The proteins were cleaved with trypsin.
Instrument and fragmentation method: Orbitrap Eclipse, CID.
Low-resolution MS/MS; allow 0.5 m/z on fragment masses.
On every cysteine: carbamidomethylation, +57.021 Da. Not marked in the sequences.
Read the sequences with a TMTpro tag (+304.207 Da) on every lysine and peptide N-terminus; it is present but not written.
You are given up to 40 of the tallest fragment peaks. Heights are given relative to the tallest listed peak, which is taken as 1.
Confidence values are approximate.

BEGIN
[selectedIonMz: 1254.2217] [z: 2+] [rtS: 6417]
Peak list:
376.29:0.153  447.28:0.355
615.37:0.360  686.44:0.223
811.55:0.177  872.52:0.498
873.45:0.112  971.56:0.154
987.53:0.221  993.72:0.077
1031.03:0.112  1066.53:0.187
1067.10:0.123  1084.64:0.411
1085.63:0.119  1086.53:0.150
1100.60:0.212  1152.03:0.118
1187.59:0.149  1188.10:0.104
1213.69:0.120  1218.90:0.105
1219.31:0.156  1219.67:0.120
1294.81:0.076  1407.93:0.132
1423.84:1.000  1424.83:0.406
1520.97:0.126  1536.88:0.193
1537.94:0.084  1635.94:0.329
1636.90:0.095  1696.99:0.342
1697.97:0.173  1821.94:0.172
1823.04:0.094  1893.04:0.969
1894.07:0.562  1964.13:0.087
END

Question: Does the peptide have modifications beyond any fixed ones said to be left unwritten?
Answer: Modifications to report: none.

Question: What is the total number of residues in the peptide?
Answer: It has 21 residues.

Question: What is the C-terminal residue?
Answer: R = arginine.

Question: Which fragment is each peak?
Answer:
1423.84  y13+
1893.04  y17+
1894.07  y17+ isotope
872.52  y8+
1084.64  b8+
1424.83  y13+ isotope
615.37  b4+
447.28  b2+
1696.99  y15+
1635.94  b13+
686.44  y6+
987.53  y9+
1100.60  y10+
1536.88  y14+
1066.53  b8-H2O+ or y20++
811.55  b6+
1697.97  y15+ isotope
1821.94  b15+
971.56  b7+
376.29  b1+
1407.93  b11+
1520.97  b12+
1213.69  y11+
1085.63  b8+ isotope
1031.03  y19++
873.45  y8+ isotope
1636.90  b13+ isotope
1823.04  b15+ isotope
1964.13  y18+
1537.94  y14+ isotope
1294.81  b10+

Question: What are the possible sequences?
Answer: AAPAPVCLPLLLDADEAVVLR
Chance of being right: 90%
Runners-up: -